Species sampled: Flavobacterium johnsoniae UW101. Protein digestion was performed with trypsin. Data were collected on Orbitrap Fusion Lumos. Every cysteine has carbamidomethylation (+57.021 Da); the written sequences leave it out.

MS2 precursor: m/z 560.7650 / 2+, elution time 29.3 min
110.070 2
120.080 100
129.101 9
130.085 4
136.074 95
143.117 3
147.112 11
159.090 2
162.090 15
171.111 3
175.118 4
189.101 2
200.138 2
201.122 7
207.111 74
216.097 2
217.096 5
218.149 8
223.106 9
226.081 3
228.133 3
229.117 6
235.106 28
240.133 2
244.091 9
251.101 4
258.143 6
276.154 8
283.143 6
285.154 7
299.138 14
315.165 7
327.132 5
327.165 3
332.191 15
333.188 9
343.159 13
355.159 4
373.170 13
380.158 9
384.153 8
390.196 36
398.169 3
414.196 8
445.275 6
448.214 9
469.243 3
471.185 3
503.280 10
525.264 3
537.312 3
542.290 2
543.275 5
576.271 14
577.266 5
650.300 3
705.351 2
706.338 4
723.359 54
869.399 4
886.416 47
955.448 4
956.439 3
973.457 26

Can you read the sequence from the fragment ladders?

The neutral mass of the precursor (m/z 560.7650, 2+) is 1119.515 Da.

y ions: C-terminus first, starting mass water plus a proton (19.018):
y1 147.112: +128.094 = K
y2 276.154: +129.042 = E
y3 390.196: +114.042 = N
y4 503.280: +113.084 = L/I
y6 723.359: +220.079 = a gap that may be G + Y (this step gives no order)
y8 973.457: +250.098 = a gap that may be S + Y (this step gives no order)
Interval from the last y ion to the full peptide (MH+): 147.07 = F

Beginning at a proton (1.007), read the b ions from the N-terminus:
b2 235.106: +234.099 = a gap that may be A + Y, or F + S, or H + P (this step gives no order)
b3 398.169: +163.063 = Y

b 235.106 plus y 973.457 differs from the neutral mass plus two protons by 87.03 = S

Together the steps give FSY<220.079>LNEK, with each open stretch written as its mass. Each L may be isoleucine.

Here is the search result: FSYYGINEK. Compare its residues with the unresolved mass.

220.079: YG, 220.085 by calculation
Calculated mass 1119.524 Da; observed 1119.515 Da.

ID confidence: 0.99
Fragment matches: immonium F at 120.080, y1-H2O at 129.101, y1-NH3 at 130.085, immonium Y at 136.074, int(GI-CO) at 143.117, y1 at 147.112, int(GI) at 171.111, int(IN-CO) at 200.138, a2 at 207.111, int(NE-CO) at 216.097, b2-H2O at 217.096, int(SY-CO) at 223.106, int(NE-H2O) at 226.081, int(IN) at 228.133, b2 at 235.106, int(NE) at 244.091, int(SY) at 251.101, y2-H2O at 258.143, y2 at 276.154, int(GIN) at 285.154, int(YY-CO) at 299.138, int(YY) at 327.132, y3-NH3 at 373.170, b3-H2O at 380.158, int(YYG) at 384.153, y3 at 390.196, b3 at 398.169, int(GINE) at 414.196, int(YGIN) at 448.214, int(SYYG) at 471.185, y4 at 503.280, y5-H2O at 542.290, y5-NH3 at 543.275, y6-H2O at 705.351, y6-NH3 at 706.338, y6 at 723.359, y7-NH3 at 869.399, y8-H2O at 955.448, y8-NH3 at 956.439, y8 at 973.457